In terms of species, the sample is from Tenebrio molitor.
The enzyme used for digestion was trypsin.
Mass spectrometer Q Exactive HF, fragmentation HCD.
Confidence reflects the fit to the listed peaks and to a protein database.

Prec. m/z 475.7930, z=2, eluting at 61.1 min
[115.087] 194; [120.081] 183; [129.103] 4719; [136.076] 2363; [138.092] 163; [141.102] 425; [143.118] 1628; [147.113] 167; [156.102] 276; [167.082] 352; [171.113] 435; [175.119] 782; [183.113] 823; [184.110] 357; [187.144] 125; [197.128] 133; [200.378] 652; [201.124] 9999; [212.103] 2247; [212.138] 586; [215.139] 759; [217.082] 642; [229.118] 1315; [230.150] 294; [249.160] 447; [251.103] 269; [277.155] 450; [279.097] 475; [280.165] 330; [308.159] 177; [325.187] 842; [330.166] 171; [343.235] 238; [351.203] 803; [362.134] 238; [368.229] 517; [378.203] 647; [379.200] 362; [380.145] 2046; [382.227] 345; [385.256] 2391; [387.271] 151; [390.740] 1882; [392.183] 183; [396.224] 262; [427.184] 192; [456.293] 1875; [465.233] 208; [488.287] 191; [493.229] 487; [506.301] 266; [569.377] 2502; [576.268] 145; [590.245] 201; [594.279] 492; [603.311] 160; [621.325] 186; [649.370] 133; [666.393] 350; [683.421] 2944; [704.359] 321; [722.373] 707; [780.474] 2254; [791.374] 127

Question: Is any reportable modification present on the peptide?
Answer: No modifications to list.

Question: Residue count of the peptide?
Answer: Peptide length = 9 residues.

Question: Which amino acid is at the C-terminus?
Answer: Arginine, i.e. R.

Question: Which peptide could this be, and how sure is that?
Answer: AVPNLAPLR (99%)

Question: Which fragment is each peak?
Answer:
  143.118 a2+
  171.113 b2+
  175.119 y1+
  325.187 int. PNL
  368.229 y3-NH3+
  382.227 y7-NH3++
  385.256 y3+
  390.740 y7++
  396.224 int. PNLA
  456.293 y4+
  569.377 y5+
  666.393 y6-NH3+
  683.421 y6+
  780.474 y7+

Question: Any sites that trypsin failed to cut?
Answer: The peptide contains none.

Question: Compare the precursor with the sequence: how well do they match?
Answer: Using the theoretical m/z of 475.7927, one obtains an error of +0.6 ppm.